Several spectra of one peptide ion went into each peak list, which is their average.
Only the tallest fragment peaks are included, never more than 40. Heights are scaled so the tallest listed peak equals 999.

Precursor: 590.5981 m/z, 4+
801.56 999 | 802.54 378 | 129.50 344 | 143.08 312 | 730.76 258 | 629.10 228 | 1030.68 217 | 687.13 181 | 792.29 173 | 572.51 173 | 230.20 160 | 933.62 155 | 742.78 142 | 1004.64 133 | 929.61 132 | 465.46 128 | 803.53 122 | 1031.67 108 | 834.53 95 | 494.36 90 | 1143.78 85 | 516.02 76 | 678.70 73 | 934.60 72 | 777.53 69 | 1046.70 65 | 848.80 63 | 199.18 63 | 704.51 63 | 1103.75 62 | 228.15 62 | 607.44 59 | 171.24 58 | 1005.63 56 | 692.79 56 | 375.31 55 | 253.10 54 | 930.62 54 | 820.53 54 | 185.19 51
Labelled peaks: y3 (375.31); y6 (704.51); y7 (801.56); y8 (929.61); y8 2+ (465.46); y9 (1030.68); y9 2+ (516.02); y10 (1143.78); y11 2+ (629.10); y12 2+ (678.70); y14 2+ (742.78); y15 2+ (792.29); y16 2+ (848.80); y19 3+ (692.79); y20 3+ (730.76); b2 (171.24); b7 (777.53); b9 (933.62); b10 (1004.64); b11 (1103.75); a2 (143.08); y10 2+ or y5-NH3 (572.51); y19-H2O 3+ or y19-NH3 3+ (687.13); y7 13C (802.54); y8 13C (930.62); b9 13C (934.60); b10 13C (1005.63); y9 13C (1031.67)
Top candidate: GLIQDHIVGAVLLTKPDTLLSR
Posterior probability: 99%
Modifications: none
Elemental formula: C106H183N29O31
Cleavages seen: 14 of 21

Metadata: The material is from Zea mays. The technique used to fragment the peptides was HCD. Fragments were measured at unit resolution, so match them within 0.5 m/z.